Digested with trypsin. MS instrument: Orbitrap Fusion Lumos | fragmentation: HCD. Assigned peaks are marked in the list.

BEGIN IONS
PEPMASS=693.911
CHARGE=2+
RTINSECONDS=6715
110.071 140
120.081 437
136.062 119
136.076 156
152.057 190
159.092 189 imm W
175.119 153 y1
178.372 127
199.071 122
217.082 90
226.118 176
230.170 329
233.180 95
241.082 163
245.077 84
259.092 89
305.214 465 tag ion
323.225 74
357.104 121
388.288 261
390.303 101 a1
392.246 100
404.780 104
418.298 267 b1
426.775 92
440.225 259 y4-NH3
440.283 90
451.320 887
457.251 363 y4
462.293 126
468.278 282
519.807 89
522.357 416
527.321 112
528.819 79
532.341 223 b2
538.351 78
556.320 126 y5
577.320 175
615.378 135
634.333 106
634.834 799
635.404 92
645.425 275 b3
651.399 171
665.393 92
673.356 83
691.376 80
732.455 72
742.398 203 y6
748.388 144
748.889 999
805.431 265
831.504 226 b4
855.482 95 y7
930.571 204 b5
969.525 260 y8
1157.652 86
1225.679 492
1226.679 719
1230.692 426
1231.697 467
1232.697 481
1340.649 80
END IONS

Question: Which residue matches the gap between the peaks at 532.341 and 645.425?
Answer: The residue mass of leucine or isoleucine (L/I) is 113.084, which matches the gap of 113.084.

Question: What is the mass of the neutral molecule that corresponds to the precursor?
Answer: Applying (m/z − 1.00728) × 2 yields 1385.807 Da.

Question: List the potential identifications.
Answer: [TMTpro]-LNIWVPQGR
Probability correct: 0.99

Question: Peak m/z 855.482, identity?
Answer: For m/z 855.482, the assignment is y7: the last 7 residues (IWVPQGR), charge 1+.

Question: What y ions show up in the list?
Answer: y1, y4, y5, y6, y7 and y8.

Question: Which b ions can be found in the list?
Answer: b1, b2, b3, b4 and b5.

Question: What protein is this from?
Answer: Bile salt-activated lipase (Cel, Q64285), residues 103 to 111.